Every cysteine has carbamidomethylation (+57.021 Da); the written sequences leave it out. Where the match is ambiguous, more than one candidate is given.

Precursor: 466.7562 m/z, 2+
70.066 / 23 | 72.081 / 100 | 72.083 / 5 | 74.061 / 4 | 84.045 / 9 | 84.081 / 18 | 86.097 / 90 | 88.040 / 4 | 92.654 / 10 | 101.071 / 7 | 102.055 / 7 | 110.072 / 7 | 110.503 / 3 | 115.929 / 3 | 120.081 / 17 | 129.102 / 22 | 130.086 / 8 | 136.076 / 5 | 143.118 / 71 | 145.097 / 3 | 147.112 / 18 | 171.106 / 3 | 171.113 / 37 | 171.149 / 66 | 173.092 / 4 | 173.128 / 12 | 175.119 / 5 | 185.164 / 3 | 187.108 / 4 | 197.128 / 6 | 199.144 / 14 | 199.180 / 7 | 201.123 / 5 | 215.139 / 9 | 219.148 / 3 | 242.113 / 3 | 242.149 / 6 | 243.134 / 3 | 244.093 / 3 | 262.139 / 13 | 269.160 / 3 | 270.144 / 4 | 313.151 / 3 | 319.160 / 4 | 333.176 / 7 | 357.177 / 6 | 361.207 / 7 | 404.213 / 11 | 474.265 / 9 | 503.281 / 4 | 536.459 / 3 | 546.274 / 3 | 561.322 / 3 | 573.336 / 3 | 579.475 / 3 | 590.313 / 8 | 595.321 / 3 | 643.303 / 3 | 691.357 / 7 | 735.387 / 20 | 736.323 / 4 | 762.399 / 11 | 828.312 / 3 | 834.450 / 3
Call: GLATSVAADK (99%)
Modified residues: none; Intensity explained: 59%; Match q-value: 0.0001; Species: Sparus aurata; Neutral mass: 931.498 Da
Fragment annotation:
70.066 / 23 n/a | 72.081 / 100 V immonium | 72.083 / 5 n/a | 74.061 / 4 T immonium | 84.045 / 9 n/a | 84.081 / 18 K-NH3 immonium | 86.097 / 90 L/I immonium | 88.040 / 4 D immonium | 92.654 / 10 n/a | 101.071 / 7 n/a | 102.055 / 7 n/a | 110.072 / 7 n/a | 110.503 / 3 n/a | 115.929 / 3 n/a | 120.081 / 17 n/a | 129.102 / 22 y1-H2O | 130.086 / 8 y1-NH3 | 136.076 / 5 n/a | 143.118 / 71 a2 | 145.097 / 3 int AT-CO | 147.112 / 18 y1 | 171.106 / 3 n/a | 171.113 / 37 b2 | 171.149 / 66 n/a | 173.092 / 4 int AT | 173.128 / 12 n/a | 175.119 / 5 n/a | 185.164 / 3 n/a | 187.108 / 4 int SV | 197.128 / 6 n/a | 199.144 / 14 n/a | 199.180 / 7 n/a | 201.123 / 5 n/a | 215.139 / 9 n/a | 219.148 / 3 n/a | 242.113 / 3 n/a | 242.149 / 6 b3 | 243.134 / 3 n/a | 244.093 / 3 n/a | 262.139 / 13 y2 | 269.160 / 3 n/a | 270.144 / 4 n/a | 313.151 / 3 n/a | 319.160 / 4 n/a | 333.176 / 7 y3 | 357.177 / 6 int VAAD | 361.207 / 7 n/a | 404.213 / 11 y4 | 474.265 / 9 n/a | 503.281 / 4 y5 | 536.459 / 3 n/a | 546.274 / 3 n/a | 561.322 / 3 n/a | 573.336 / 3 n/a | 579.475 / 3 n/a | 590.313 / 8 y6 | 595.321 / 3 n/a | 643.303 / 3 n/a | 691.357 / 7 y7 | 735.387 / 20 n/a | 736.323 / 4 n/a | 762.399 / 11 y8 | 828.312 / 3 n/a | 834.450 / 3 n/a

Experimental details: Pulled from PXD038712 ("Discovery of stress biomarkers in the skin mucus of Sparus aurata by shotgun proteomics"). The sample originates from Sparus aurata. Sample conditions: material: skin mucus; treatment: hypoxia. Digestion of the proteins employed trypsin. These spectra were measured on Q Exactive.